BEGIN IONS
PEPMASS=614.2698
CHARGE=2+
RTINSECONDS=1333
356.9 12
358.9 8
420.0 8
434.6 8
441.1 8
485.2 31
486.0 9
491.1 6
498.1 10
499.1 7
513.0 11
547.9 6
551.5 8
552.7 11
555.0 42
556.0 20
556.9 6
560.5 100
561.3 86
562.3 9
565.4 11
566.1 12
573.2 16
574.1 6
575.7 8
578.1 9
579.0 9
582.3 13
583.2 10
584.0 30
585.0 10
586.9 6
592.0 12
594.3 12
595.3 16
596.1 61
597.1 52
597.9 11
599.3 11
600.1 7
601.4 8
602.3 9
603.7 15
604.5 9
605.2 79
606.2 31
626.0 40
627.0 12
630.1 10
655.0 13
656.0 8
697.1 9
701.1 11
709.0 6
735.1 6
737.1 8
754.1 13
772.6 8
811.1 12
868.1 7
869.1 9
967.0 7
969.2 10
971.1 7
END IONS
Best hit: EETGGGAAGGFM(+15.99)K
Confidence: 0.99
Other possibilities: -
Modifications: oxidation on M12 | Calculated monoisotopic mass: 1226.5238 Da | Share of listed intensity explained: 35% | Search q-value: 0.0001 | Neutral mass: 1226.525 Da
Labelled peaks: 434.6 [y10^2], 441.1 [y3], 485.2 [y11^2], 498.1 [y4], 513.0 [b6-H2O], 555.0 [y5], 556.0 [y5 isotope], 584.0 [b7-H2O], 585.0 [b7-H2O isotope], 605.2 [p-H2O^2], 626.0 [y6], 627.0 [y6 isotope], 655.0 [b8-H2O], 697.1 [y7], 737.1 [y8-NH3], 754.1 [y8], 811.1 [y9], 868.1 [y10], 969.2 [y11]

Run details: The peptides come from proteins digested with trypsin. Fragmentation was carried out by CID. Fragments were measured at unit resolution, so match them within 0.5 m/z.